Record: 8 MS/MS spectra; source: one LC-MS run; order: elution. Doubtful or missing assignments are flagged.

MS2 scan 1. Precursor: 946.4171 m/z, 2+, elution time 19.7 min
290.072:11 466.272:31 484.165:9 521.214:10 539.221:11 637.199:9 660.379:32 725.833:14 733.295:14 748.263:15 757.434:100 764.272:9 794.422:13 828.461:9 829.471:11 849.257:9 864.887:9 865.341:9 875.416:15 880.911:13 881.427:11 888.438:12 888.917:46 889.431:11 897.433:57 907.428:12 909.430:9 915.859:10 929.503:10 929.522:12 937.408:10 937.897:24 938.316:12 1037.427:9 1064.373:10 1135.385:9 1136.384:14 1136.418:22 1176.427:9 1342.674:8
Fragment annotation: 466.27 [y4]; 660.38 [y6 +PP]; 757.43 [y7 +P]; 828.46 [y8 +A]; 929.52 [y9 +T]; 1342.67 [y13]; 637.20 [b6]; 1064.37 [b10]; 1135.39 [b11 +A]; 539.22 [b6-H3PO4]; 865.34 [b9-H3PO4]; 1037.43 [b11-H3PO4]; 897.43 [p-H3PO4++]; 937.41 [p-H2O++]; 937.90 [p-NH3++]
Call: S[+79.9663]HSGTSPDNTAPPPPPPR, 35%; or SHS[+79.9663]GTSPDNTAPPPPPPR, 35%; or SHSGT[+79.9663]SPDNTAPPPPPPR, 10%; or SHSGTS[+79.9663]PDNTAPPPPPPR, 5%
These differ only in where the modification sits.

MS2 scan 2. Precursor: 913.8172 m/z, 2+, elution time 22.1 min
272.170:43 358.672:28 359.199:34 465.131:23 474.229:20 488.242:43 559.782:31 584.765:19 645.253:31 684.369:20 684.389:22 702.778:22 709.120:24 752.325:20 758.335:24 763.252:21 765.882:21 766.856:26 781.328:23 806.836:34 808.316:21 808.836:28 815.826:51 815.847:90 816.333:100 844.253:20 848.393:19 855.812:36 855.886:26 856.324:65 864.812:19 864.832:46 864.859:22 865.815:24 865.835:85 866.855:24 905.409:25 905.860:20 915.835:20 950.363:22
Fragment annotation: 272.17 [y2 +PR]; 359.20 [y3 +S]; 488.24 [y4 +E]; 684.37 [y6 +PV]; 465.13 [b4]; 781.33 [y14-H3PO4++]; 763.25 [b7-H3PO4]; 864.83 [p-H3PO4++]
Call: S[+79.9663]PEAS[+79.9663]QTDS[+79.9663]PVESPR, 65%; or S[+79.9663]PEASQT[+79.9663]DS[+79.9663]PVESPR, 30%
These differ only in where the modification sits.

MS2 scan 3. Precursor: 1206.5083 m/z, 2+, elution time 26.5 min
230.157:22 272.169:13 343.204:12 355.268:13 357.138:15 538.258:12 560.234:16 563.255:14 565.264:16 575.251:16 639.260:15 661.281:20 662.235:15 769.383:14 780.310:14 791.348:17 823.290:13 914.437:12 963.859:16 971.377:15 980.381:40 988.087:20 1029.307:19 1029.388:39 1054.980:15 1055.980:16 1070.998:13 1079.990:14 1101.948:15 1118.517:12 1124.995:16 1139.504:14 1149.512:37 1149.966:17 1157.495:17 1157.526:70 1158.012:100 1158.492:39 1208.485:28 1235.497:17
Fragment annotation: 823.29 [y13++]; 1029.39 [y17++]; 1149.97 [y19++ +LK]; 355.27 [b3 +LLK]; 980.38 [y17-H3PO4++]; 1079.99 [b19-H3PO4++]; 1157.53 [p-H3PO4++]
Call: LLKPGEEPSEYTDEEDT[+79.9663]KDH, 20%; or LLKPGEEPS[+79.9663]EYTDEEDTKDH, 20%; or LLKPGEEPSEYT[+79.9663]DEEDTKDH, 10%
These differ only in where the modification sits.

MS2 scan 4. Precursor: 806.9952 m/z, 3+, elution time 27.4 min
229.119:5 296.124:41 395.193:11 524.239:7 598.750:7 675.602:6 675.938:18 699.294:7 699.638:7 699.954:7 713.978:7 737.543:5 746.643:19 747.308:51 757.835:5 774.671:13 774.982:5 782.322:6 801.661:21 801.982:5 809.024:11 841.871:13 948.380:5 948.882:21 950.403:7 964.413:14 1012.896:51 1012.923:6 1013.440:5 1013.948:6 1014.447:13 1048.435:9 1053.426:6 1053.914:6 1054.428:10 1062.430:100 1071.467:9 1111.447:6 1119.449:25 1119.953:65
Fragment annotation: 296.12 [y2 +NY]; 395.19 [y3 +V]; 524.24 [y4 +E]; 950.40 [b9]; 757.84 [b14++]; 948.38 [b17++ +S[+79.9663]VD]; 1012.90 [b18++ +E]; 1062.43 [b19++ +V]; 1119.45 [b20++ +N]; 841.87 [b16-H3PO4++]; 1013.44 [b19-H3PO4++]; 1053.43 [b19-H2O++]; 1053.91 [b19-NH3++]; 229.12 [int. EV]; 1013.95 [b19-H3PO4++ 13C]; 1014.45 [b19-H3PO4++ 13C2]; 1119.95 [b20++ 13C]
Call: IGHHSTSDDSSAYRS[+79.9663]VDEVNY, 55%; or IGHHSTSDDS[+79.9663]SAYRSVDEVNY, 10%; or IGHHSTSDDSS[+79.9663]AYRSVDEVNY, 10%
These differ only in where the modification sits.

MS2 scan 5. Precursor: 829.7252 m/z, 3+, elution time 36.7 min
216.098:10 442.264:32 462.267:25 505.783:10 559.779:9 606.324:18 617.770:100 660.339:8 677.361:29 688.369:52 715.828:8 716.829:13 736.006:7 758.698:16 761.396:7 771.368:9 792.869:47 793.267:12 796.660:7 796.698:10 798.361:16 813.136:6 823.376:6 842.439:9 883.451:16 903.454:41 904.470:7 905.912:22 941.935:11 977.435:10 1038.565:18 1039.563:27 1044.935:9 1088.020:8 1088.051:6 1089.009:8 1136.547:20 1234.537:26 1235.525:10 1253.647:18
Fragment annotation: 442.26 [y4]; 883.45 [y8]; 1234.54 [y11 +PSS[+79.9663]]; 617.77 [y11++]; 715.83 [y13++ +PV]; 792.87 [y15++ +PG]; 905.91 [y17++ +PE]; 1088.02 [y21++]; 1136.55 [y22++ +P]; 216.10 [b2 +SQ]; 606.32 [b6]; 677.36 [b7 +A]; 903.45 [b9 +PE]; 1253.65 [b13]; 660.34 [b7-NH3]; 462.27 [int. PPPVA]
Call: SQPPPVAPEPGPVPSS[+79.9663]PSQEPPTK, 70%; or SQPPPVAPEPGPVPS[+79.9663]SPSQEPPTK, 15%
These differ only in where the modification sits.

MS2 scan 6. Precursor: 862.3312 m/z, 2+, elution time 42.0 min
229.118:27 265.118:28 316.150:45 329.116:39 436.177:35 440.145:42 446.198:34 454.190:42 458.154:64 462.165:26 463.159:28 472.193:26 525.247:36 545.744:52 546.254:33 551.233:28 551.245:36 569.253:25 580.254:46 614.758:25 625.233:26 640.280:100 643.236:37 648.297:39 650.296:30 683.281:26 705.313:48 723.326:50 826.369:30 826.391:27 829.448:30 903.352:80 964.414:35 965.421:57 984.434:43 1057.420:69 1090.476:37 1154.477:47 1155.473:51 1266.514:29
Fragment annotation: 329.12 [y2 +M[+15.9949]Y]; 458.15 [y3 +E]; 643.24 [y5 +GQ]; 903.35 [y7 +PY]; 1057.42 [y9 +PG]; 1154.48 [y10 +P]; 229.12 [b2 +DL]; 316.15 [b3 +S]; 265.12 [y2-CH4SO]; 440.15 [y3-H2O]; 625.23 [y5-H2O]; 1090.48 [y10-CH4SO]; 569.25 [b6-H3PO4]; 723.33 [b8-H3PO4]; 462.17 [int. GQEM[+15.9949]]; 1155.47 [y10 13C]
Call: DLSSS[+79.9663]PPGPYGQEM[+15.9949]Y, 90%; or DLSS[+79.9663]SPPGPYGQEM[+15.9949]Y, 10%
These differ only in where the modification sits.
PTMs: phosphorylation on S5 and oxidation on M14
Monoisotopic mass: 1722.6484 Da
Bonds covered: 8 of 14

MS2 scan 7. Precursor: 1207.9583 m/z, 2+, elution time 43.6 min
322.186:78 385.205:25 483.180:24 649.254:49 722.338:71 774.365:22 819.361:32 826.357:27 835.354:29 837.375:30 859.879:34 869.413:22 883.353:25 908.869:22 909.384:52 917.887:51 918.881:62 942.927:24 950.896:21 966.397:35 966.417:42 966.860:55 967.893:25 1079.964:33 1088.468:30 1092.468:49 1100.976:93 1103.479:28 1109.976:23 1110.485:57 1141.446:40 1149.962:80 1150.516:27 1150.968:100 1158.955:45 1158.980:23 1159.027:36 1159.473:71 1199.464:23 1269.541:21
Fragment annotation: 322.19 [y2 +FR]; 722.34 [y6]; 837.38 [y7 +D]; 966.42 [y8 +E]; 1103.48 [y9 +H]; 966.86 [y16++]; 483.18 [b4]; 819.36 [y7-H2O]; 917.89 [y16-H3PO4++]; 385.21 [b4-H3PO4]; 649.25 [b6-H3PO4]; 1158.98 [p-H3PO4++]; 1199.46 [p-NH3++]
Call: LSTT[+79.9663]PS[+79.9663]PTSS[+79.9663]LHEDGVEDFR, 35%; or LS[+79.9663]TTPS[+79.9663]PTSS[+79.9663]LHEDGVEDFR, 15%; or LSTT[+79.9663]PS[+79.9663]PTS[+79.9663]SLHEDGVEDFR, 10%; or LSTT[+79.9663]PS[+79.9663]PT[+79.9663]SSLHEDGVEDFR, 5%
These differ only in where the modification sits.

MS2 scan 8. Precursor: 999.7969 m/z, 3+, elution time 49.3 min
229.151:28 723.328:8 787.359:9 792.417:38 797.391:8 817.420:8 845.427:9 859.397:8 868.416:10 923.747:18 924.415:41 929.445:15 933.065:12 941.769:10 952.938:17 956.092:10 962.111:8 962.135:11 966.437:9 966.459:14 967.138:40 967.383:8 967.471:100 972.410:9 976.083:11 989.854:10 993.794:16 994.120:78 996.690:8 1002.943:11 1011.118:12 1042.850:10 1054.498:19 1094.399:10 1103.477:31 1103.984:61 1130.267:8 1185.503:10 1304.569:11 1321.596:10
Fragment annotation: 229.15 [y2 +PL]; 792.42 [y7]; 787.36 [y15++]; 924.42 [y17++ +HH]; 868.42 [y26+++]; 1103.48 [b22++]; 1054.50 [b22-H3PO4++]; 967.14 [p-H3PO4+++]; 993.79 [p-H2O+++]; 994.12 [p-NH3+++]; 967.47 [p-H3PO4+++ 13C]; 1103.98 [b22++ 13C]
Call: NIS[+79.9663]AGSLGSLLGHHHGQGAESDPHVTEPL, 25%; or NISAGS[+79.9663]LGSLLGHHHGQGAESDPHVTEPL, 20%; or NISAGSLGS[+79.9663]LLGHHHGQGAESDPHVTEPL, 10%
These differ only in where the modification sits.

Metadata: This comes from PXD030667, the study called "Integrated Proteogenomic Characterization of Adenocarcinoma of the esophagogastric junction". organism=Homo sapiens. Protein digestion was performed with trypsin. The instrument used was autoflex.